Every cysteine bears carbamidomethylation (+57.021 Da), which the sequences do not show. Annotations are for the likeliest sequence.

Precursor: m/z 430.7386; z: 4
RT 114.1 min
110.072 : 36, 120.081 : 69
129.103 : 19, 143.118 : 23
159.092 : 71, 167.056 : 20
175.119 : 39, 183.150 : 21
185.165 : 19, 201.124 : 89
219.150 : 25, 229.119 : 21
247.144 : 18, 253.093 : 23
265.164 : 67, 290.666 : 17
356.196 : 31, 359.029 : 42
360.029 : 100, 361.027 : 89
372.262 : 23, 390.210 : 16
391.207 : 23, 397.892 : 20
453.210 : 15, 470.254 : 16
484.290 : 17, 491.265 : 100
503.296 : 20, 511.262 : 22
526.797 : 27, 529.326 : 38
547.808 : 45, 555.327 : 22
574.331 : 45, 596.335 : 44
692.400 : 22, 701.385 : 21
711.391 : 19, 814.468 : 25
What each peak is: 175.12 [y1], 529.33 [y4], 265.16 [y4²⁺], 391.21 [y6²⁺], 491.27 [y8²⁺], 547.81 [y9²⁺], 596.34 [y10²⁺], 397.89 [y10³⁺], 511.26 [b4-H2O], 453.21 [internal-SIHD], 110.07 [immonium H], 159.09 [immonium W]
Top hit: QTLWPLSIHDPTRR
How sure: 0.90
Calculated mass: 1718.9216 Da
Share of listed intensity explained: 37%
Cleavages seen: 6 of 13
Source protein: Tumor protein p63-regulated gene 1-like protein (TPRG1L, Q5T0D9)
Residues: 44-57
Species: Homo sapiens
Order taken from the database: Q1-W4, S7-I8, H9-D10, P11-R13
Apparently also in the isolation window: KLNQALLDLHALGSAR, charge 4, m/z 430.75; its peaks: 390.21 [y4], 484.29 [b4], 503.30 [y5], 555.33 [b5], 574.33 [y6], 711.39 [y7]

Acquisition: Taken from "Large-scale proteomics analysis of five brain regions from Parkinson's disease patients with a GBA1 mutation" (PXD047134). Sample species: Homo sapiens. Digestion was done with trypsin. The fragmentation method was HCD, and the measurements were made on Q Exactive HF.